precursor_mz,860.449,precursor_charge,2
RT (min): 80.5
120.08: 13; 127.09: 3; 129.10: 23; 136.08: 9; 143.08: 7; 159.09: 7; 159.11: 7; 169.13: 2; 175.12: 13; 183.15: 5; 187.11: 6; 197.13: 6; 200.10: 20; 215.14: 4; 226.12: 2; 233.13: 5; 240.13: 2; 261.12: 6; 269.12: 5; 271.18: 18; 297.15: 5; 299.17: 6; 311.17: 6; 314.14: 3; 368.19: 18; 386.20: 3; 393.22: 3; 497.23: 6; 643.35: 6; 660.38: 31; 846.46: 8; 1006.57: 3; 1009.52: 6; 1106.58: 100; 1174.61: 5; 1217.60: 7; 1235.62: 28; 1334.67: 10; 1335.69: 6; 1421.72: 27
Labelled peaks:
* 175.12 = y1
* 393.22 = y3
* 660.38 = y6
* 846.46 = y7
* 1009.52 = y8
* 1106.58 = y9
* 1235.62 = y10
* 1421.72 = y12
* 143.08 = b2
* 200.10 = b3
* 299.17 = b4
* 386.20 = b5
* 643.35 = y6-NH3
* 1217.60 = y10-H2O
* 368.19 = b5-H2O
* 271.18 = a4
* 159.11 = int(VS-CO)
* 187.11 = int(VS)
* 233.13 = int(PY-CO)
* 261.12 = int(PY)
* 120.08 = immonium F
* 136.08 = immonium Y
* 159.09 = immonium W
Peptide matches:
1) AAGVSVEPYWPGLFAR [99%]
Molecular formula: C82H118N20O21 | Monoisotopic mass: 1718.8780 Da | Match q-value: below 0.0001 | Protein: Large ribosomal subunit protein P1 (DPMN_183119, A0A9D4DGM2) | Residues: 34-49 | Organism: Dreissena polymorpha | Precursor neutral mass: 1718.883 Da | Residues whose order the peaks leave open: P11-L13, F14-A15

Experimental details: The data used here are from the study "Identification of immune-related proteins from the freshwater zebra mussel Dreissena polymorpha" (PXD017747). The sample analysed here came from Dreissena polymorpha. enzyme=trypsin. The instrument in this experiment was Q Exactive HF.